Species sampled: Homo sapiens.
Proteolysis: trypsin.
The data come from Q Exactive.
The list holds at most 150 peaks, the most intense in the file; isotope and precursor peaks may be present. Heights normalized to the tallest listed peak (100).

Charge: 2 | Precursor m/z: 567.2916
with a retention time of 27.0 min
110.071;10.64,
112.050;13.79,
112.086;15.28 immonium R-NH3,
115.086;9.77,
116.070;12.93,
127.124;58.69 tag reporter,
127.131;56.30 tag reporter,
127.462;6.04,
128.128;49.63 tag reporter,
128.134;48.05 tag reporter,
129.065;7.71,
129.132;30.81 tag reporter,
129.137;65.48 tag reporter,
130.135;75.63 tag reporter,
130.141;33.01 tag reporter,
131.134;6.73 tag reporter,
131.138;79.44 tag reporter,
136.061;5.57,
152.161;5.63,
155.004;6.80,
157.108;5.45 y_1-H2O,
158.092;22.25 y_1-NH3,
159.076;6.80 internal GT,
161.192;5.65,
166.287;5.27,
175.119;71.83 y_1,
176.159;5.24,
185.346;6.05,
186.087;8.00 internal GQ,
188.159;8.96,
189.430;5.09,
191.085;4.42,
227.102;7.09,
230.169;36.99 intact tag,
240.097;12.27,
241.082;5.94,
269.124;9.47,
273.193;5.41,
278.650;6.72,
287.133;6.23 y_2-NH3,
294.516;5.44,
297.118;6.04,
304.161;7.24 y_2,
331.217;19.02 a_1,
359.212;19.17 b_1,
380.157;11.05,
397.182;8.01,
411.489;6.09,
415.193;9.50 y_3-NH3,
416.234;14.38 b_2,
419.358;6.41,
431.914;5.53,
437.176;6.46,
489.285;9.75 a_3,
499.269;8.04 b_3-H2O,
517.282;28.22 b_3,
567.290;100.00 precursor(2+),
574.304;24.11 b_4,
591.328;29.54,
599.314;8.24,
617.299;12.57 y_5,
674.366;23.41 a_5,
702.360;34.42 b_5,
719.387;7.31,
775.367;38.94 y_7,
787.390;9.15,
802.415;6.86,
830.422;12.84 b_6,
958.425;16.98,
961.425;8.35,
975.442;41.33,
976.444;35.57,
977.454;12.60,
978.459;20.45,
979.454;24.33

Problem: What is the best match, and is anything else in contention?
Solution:
* [TMT6plex]-EGTGQQER (prob. 0.99)

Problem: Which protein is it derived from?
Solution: La-related protein 1 (LARP1, Q6PKG0), residues 66 to 73.